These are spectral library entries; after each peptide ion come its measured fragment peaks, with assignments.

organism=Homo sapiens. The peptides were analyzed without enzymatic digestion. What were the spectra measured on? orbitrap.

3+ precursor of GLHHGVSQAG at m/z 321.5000
peak_mz: 670.339 | ab: 18 | ann: b7-18,
peak_mz: 601.325 | ab: 26 | ann: b6,
peak_mz: 573.318 | ab: 100,
peak_mz: 544.284 | ab: 24,
peak_mz: 535.264 | ab: 8,
peak_mz: 502.252 | ab: 17 | ann: b5,
peak_mz: 445.230 | ab: 8 | ann: b4,
peak_mz: 417.235 | ab: 10 | ann: a4,
peak_mz: 400.195 | ab: 13 | ann: b8-17^2+,
peak_mz: 379.173 | ab: 9,
peak_mz: 363.179 | ab: 8,
peak_mz: 353.194 | ab: 18,
peak_mz: 344.681 | ab: 32 | ann: b7^2+,
peak_mz: 344.189 | ab: 14,
peak_mz: 335.677 | ab: 14 | ann: b7-18^2+,
peak_mz: 330.682 | ab: 7,
peak_mz: 319.183 | ab: 10,
peak_mz: 308.173 | ab: 16 | ann: b3,
peak_mz: 304.103 | ab: 26,
peak_mz: 303.164 | ab: 23,
peak_mz: 303.074 | ab: 19,
peak_mz: 302.978 | ab: 28,
peak_mz: 301.165 | ab: 32 | ann: b6^2+,
peak_mz: 288.964 | ab: 10,
peak_mz: 288.194 | ab: 9,
peak_mz: 272.646 | ab: 16,
peak_mz: 270.181 | ab: 10,
peak_mz: 261.155 | ab: 10,
peak_mz: 249.674 | ab: 11,
peak_mz: 239.154 | ab: 17,
peak_mz: 218.045 | ab: 14,
peak_mz: 216.098 | ab: 9,
peak_mz: 214.898 | ab: 12,
peak_mz: 214.156 | ab: 8,
peak_mz: 209.033 | ab: 16,
peak_mz: 207.135 | ab: 35,
peak_mz: 205.643 | ab: 10,
peak_mz: 201.136 | ab: 31,
peak_mz: 197.129 | ab: 26,
peak_mz: 191.022 | ab: 37,
peak_mz: 189.006 | ab: 7,
peak_mz: 188.128 | ab: 9,
peak_mz: 187.027 | ab: 9,
peak_mz: 185.129 | ab: 9,
peak_mz: 172.097 | ab: 20,
peak_mz: 171.113 | ab: 15 | ann: b2,
peak_mz: 167.070 | ab: 14,
peak_mz: 159.092 | ab: 7,
peak_mz: 156.077 | ab: 8,
peak_mz: 154.087 | ab: 53,
peak_mz: 147.076 | ab: 21 | ann: y2,
peak_mz: 143.119 | ab: 25 | ann: a2,
peak_mz: 129.103 | ab: 17,
peak_mz: 122.082 | ab: 22,
peak_mz: 116.071 | ab: 9,
peak_mz: 110.072 | ab: 28 | ann: imm(H),
peak_mz: 105.067 | ab: 11,
peak_mz: 100.076 | ab: 9,
peak_mz: 86.097 | ab: 22 | ann: imm(L/I),
peak_mz: 84.081 | ab: 14,
peak_mz: 84.045 | ab: 66 | ann: imm(Q-17),
peak_mz: 76.040 | ab: 49 | ann: y1,
peak_mz: 72.082 | ab: 27 | ann: imm(V),
peak_mz: 70.066 | ab: 35
Reliability: 0.99

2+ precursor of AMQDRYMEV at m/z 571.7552
peak_mz: 1141.714 | ab: 97,
peak_mz: 1124.680 | ab: 9,
peak_mz: 1025.411 | ab: 16 | ann: b8,
peak_mz: 997.418 | ab: 10,
peak_mz: 940.424 | ab: 54 | ann: y7,
peak_mz: 923.393 | ab: 9 | ann: y7-17,
peak_mz: 922.404 | ab: 6 | ann: y7-18,
peak_mz: 896.379 | ab: 21 | ann: b7,
peak_mz: 882.448 | ab: 94,
peak_mz: 879.427 | ab: 10,
peak_mz: 868.389 | ab: 21 | ann: a7,
peak_mz: 830.332 | ab: 7,
peak_mz: 823.341 | ab: 21,
peak_mz: 815.426 | ab: 17,
peak_mz: 812.360 | ab: 22 | ann: y6,
peak_mz: 795.343 | ab: 6 | ann: y6-17,
peak_mz: 783.377 | ab: 12,
peak_mz: 765.340 | ab: 27 | ann: b6,
peak_mz: 737.341 | ab: 10 | ann: a6,
peak_mz: 719.385 | ab: 30,
peak_mz: 697.341 | ab: 15 | ann: y5,
peak_mz: 694.298 | ab: 8,
peak_mz: 662.366 | ab: 7,
peak_mz: 602.278 | ab: 15 | ann: b5,
peak_mz: 580.278 | ab: 6,
peak_mz: 546.230 | ab: 6,
peak_mz: 539.789 | ab: 8,
peak_mz: 534.305 | ab: 35,
peak_mz: 517.277 | ab: 7,
peak_mz: 441.274 | ab: 7,
peak_mz: 415.672 | ab: 7,
peak_mz: 410.692 | ab: 14,
peak_mz: 295.166 | ab: 6,
peak_mz: 261.127 | ab: 30,
peak_mz: 244.101 | ab: 6,
peak_mz: 235.145 | ab: 28,
peak_mz: 229.119 | ab: 43 | ann: y2-18,
peak_mz: 214.705 | ab: 6,
peak_mz: 212.830 | ab: 8,
peak_mz: 203.085 | ab: 12 | ann: b2,
peak_mz: 201.124 | ab: 9,
peak_mz: 197.129 | ab: 16,
peak_mz: 187.145 | ab: 6,
peak_mz: 183.113 | ab: 22,
peak_mz: 182.082 | ab: 25,
peak_mz: 180.102 | ab: 72,
peak_mz: 175.091 | ab: 53 | ann: a2,
peak_mz: 173.129 | ab: 6,
peak_mz: 169.134 | ab: 12,
peak_mz: 165.055 | ab: 18,
peak_mz: 157.134 | ab: 6,
peak_mz: 136.076 | ab: 86 | ann: imm(Y),
peak_mz: 129.103 | ab: 47,
peak_mz: 127.087 | ab: 78,
peak_mz: 120.081 | ab: 14,
peak_mz: 118.087 | ab: 29 | ann: y1,
peak_mz: 110.072 | ab: 9,
peak_mz: 104.053 | ab: 17 | ann: imm(M),
peak_mz: 102.055 | ab: 16 | ann: imm(E),
peak_mz: 101.072 | ab: 20 | ann: imm(Q),
peak_mz: 86.097 | ab: 100,
peak_mz: 84.081 | ab: 17,
peak_mz: 84.045 | ab: 20 | ann: imm(E-18),
peak_mz: 82.066 | ab: 6
Reliability: 0.99

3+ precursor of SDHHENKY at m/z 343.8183
peak_mz: 1029.440 | ab: 11 | ann: precursor,
peak_mz: 1011.429 | ab: 13,
peak_mz: 983.433 | ab: 5,
peak_mz: 965.423 | ab: 7,
peak_mz: 942.409 | ab: 8 | ann: y7,
peak_mz: 924.380 | ab: 6,
peak_mz: 907.369 | ab: 8,
peak_mz: 848.365 | ab: 9 | ann: b7,
peak_mz: 813.332 | ab: 6,
peak_mz: 761.312 | ab: 11,
peak_mz: 744.310 | ab: 14,
peak_mz: 726.297 | ab: 12,
peak_mz: 720.271 | ab: 9 | ann: b6,
peak_mz: 702.257 | ab: 10 | ann: b6-18,
peak_mz: 690.322 | ab: 9 | ann: y5,
peak_mz: 664.323 | ab: 14,
peak_mz: 646.304 | ab: 4,
peak_mz: 629.279 | ab: 18,
peak_mz: 536.234 | ab: 4 | ann: y4-17,
peak_mz: 535.248 | ab: 4 | ann: y4-18,
peak_mz: 527.257 | ab: 5,
peak_mz: 519.197 | ab: 5 | ann: int DHHE,
peak_mz: 518.216 | ab: 9,
peak_mz: 477.185 | ab: 5 | ann: b4,
peak_mz: 433.692 | ab: 6,
peak_mz: 424.223 | ab: 5 | ann: y3,
peak_mz: 414.195 | ab: 11 | ann: y6^2+,
peak_mz: 405.681 | ab: 6 | ann: y6-17^2+,
peak_mz: 390.151 | ab: 5 | ann: int DHH,
peak_mz: 386.158 | ab: 4,
peak_mz: 372.140 | ab: 7,
peak_mz: 363.140 | ab: 5,
peak_mz: 345.665 | ab: 6 | ann: y5^2+,
peak_mz: 340.125 | ab: 8 | ann: b3,
peak_mz: 337.151 | ab: 9 | ann: y5-17^2+,
peak_mz: 322.115 | ab: 6 | ann: b3-18,
peak_mz: 310.177 | ab: 7 | ann: y2,
peak_mz: 306.139 | ab: 5,
peak_mz: 275.126 | ab: 15 | ann: int HH,
peak_mz: 267.109 | ab: 8 | ann: int HE,
peak_mz: 261.157 | ab: 10,
peak_mz: 258.099 | ab: 5,
peak_mz: 253.094 | ab: 27 | ann: int DH,
peak_mz: 243.145 | ab: 4 | ann: int NK,
peak_mz: 236.068 | ab: 5,
peak_mz: 226.119 | ab: 15,
peak_mz: 225.099 | ab: 13 | ann: int DH-28,
peak_mz: 216.094 | ab: 6,
peak_mz: 209.092 | ab: 10,
peak_mz: 203.067 | ab: 6 | ann: b2,
peak_mz: 182.082 | ab: 18 | ann: y1,
peak_mz: 175.072 | ab: 11 | ann: a2,
peak_mz: 173.105 | ab: 5,
peak_mz: 165.055 | ab: 20,
peak_mz: 157.061 | ab: 24,
peak_mz: 154.087 | ab: 8,
peak_mz: 136.076 | ab: 100 | ann: imm(Y),
peak_mz: 129.103 | ab: 51,
peak_mz: 119.050 | ab: 6,
peak_mz: 115.051 | ab: 9,
peak_mz: 110.072 | ab: 55 | ann: imm(H),
peak_mz: 102.056 | ab: 9 | ann: imm(E),
peak_mz: 84.081 | ab: 31 | ann: imm(K-17),
peak_mz: 84.045 | ab: 4 | ann: imm(E-18)
Reliability: 0.99

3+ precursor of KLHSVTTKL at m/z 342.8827
peak_mz: 991.586 | ab: 16,
peak_mz: 912.571 | ab: 6,
peak_mz: 878.517 | ab: 4 | ann: b8-17,
peak_mz: 748.427 | ab: 10,
peak_mz: 711.373 | ab: 3,
peak_mz: 672.366 | ab: 3,
peak_mz: 654.356 | ab: 3,
peak_mz: 648.390 | ab: 4 | ann: y6,
peak_mz: 526.261 | ab: 8,
peak_mz: 520.325 | ab: 22,
peak_mz: 501.294 | ab: 16,
peak_mz: 462.293 | ab: 18 | ann: y4,
peak_mz: 449.253 | ab: 6 | ann: b4-17,
peak_mz: 448.218 | ab: 7,
peak_mz: 444.279 | ab: 3 | ann: y4-18,
peak_mz: 434.245 | ab: 10,
peak_mz: 421.258 | ab: 4,
peak_mz: 393.231 | ab: 4 | ann: y7^2+,
peak_mz: 379.245 | ab: 3 | ann: b3,
peak_mz: 369.724 | ab: 4,
peak_mz: 366.176 | ab: 8,
peak_mz: 362.221 | ab: 9 | ann: b3-17,
peak_mz: 361.247 | ab: 7 | ann: y3,
peak_mz: 361.027 | ab: 35,
peak_mz: 348.169 | ab: 3,
peak_mz: 344.975 | ab: 13,
peak_mz: 337.207 | ab: 5 | ann: precursor-17^3+,
peak_mz: 326.986 | ab: 6,
peak_mz: 325.528 | ab: 4,
peak_mz: 324.989 | ab: 3,
peak_mz: 311.196 | ab: 4,
peak_mz: 306.973 | ab: 4,
peak_mz: 288.962 | ab: 24,
peak_mz: 284.670 | ab: 4,
peak_mz: 269.180 | ab: 4,
peak_mz: 263.110 | ab: 4,
peak_mz: 261.132 | ab: 9,
peak_mz: 260.198 | ab: 18 | ann: y2,
peak_mz: 251.661 | ab: 5,
peak_mz: 243.171 | ab: 4 | ann: y2-17,
peak_mz: 230.150 | ab: 11,
peak_mz: 225.129 | ab: 5 | ann: b4-17^2+,
peak_mz: 225.099 | ab: 5,
peak_mz: 223.156 | ab: 4,
peak_mz: 200.140 | ab: 4,
peak_mz: 197.166 | ab: 3,
peak_mz: 187.108 | ab: 3,
peak_mz: 181.614 | ab: 6 | ann: b3-17^2+,
peak_mz: 175.087 | ab: 6,
peak_mz: 167.616 | ab: 9,
peak_mz: 159.113 | ab: 16,
peak_mz: 154.087 | ab: 6,
peak_mz: 136.076 | ab: 9,
peak_mz: 132.102 | ab: 23 | ann: y1,
peak_mz: 129.103 | ab: 100,
peak_mz: 120.081 | ab: 8,
peak_mz: 110.072 | ab: 35 | ann: imm(H),
peak_mz: 102.056 | ab: 4,
peak_mz: 86.097 | ab: 93 | ann: imm(L/I),
peak_mz: 84.081 | ab: 81 | ann: imm(K-17),
peak_mz: 84.045 | ab: 9,
peak_mz: 74.061 | ab: 9 | ann: imm(T),
peak_mz: 73.048 | ab: 4,
peak_mz: 72.080 | ab: 29 | ann: imm(V)
Reliability: 0.99

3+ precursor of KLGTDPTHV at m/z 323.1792
peak_mz: 645.318 | ab: 22,
peak_mz: 515.286 | ab: 7 | ann: b5,
peak_mz: 453.247 | ab: 100 | ann: y4,
peak_mz: 435.234 | ab: 12 | ann: y4-18,
peak_mz: 404.746 | ab: 4,
peak_mz: 400.256 | ab: 12 | ann: b4,
peak_mz: 382.245 | ab: 42 | ann: b4-18,
peak_mz: 372.261 | ab: 4 | ann: a4,
peak_mz: 366.178 | ab: 16,
peak_mz: 365.218 | ab: 8,
peak_mz: 356.193 | ab: 20 | ann: y3,
peak_mz: 354.177 | ab: 5,
peak_mz: 338.182 | ab: 5 | ann: y3-18,
peak_mz: 336.167 | ab: 11 | ann: int PTH,
peak_mz: 318.157 | ab: 8 | ann: int PTH-18,
peak_mz: 305.184 | ab: 6,
peak_mz: 299.208 | ab: 7 | ann: b3,
peak_mz: 292.142 | ab: 4,
peak_mz: 282.182 | ab: 5 | ann: b3-17,
peak_mz: 267.123 | ab: 15,
peak_mz: 264.172 | ab: 3,
peak_mz: 264.133 | ab: 4,
peak_mz: 259.054 | ab: 6,
peak_mz: 258.117 | ab: 4,
peak_mz: 256.093 | ab: 5,
peak_mz: 255.146 | ab: 45 | ann: y2,
peak_mz: 249.099 | ab: 5,
peak_mz: 246.116 | ab: 4,
peak_mz: 242.187 | ab: 8 | ann: b2,
peak_mz: 239.115 | ab: 17 | ann: int TH,
peak_mz: 237.135 | ab: 4 | ann: y2-18,
peak_mz: 225.160 | ab: 4 | ann: b2-17,
peak_mz: 224.177 | ab: 5 | ann: b2-18,
peak_mz: 221.104 | ab: 5 | ann: int TH-18,
peak_mz: 213.960 | ab: 6,
peak_mz: 209.140 | ab: 3,
peak_mz: 197.166 | ab: 8,
peak_mz: 195.089 | ab: 3,
peak_mz: 191.626 | ab: 7 | ann: b4-18^2+,
peak_mz: 185.129 | ab: 6,
peak_mz: 171.114 | ab: 4 | ann: int LG,
peak_mz: 169.116 | ab: 5,
peak_mz: 167.118 | ab: 7,
peak_mz: 167.083 | ab: 5,
peak_mz: 156.077 | ab: 4,
peak_mz: 141.102 | ab: 7 | ann: b3-18^2+,
peak_mz: 141.066 | ab: 8,
peak_mz: 138.066 | ab: 4,
peak_mz: 136.076 | ab: 5,
peak_mz: 132.102 | ab: 4,
peak_mz: 131.082 | ab: 10,
peak_mz: 129.103 | ab: 45,
peak_mz: 122.082 | ab: 9,
peak_mz: 118.087 | ab: 8 | ann: y1,
peak_mz: 110.072 | ab: 41 | ann: imm(H),
peak_mz: 101.108 | ab: 4 | ann: a1,
peak_mz: 88.040 | ab: 72 | ann: imm(D),
peak_mz: 86.097 | ab: 17 | ann: imm(L/I),
peak_mz: 84.081 | ab: 71 | ann: imm(K-17),
peak_mz: 80.050 | ab: 3,
peak_mz: 74.061 | ab: 14 | ann: imm(T),
peak_mz: 72.082 | ab: 25 | ann: imm(V),
peak_mz: 70.066 | ab: 40 | ann: imm(P),
peak_mz: 70.030 | ab: 8
Reliability: 0.99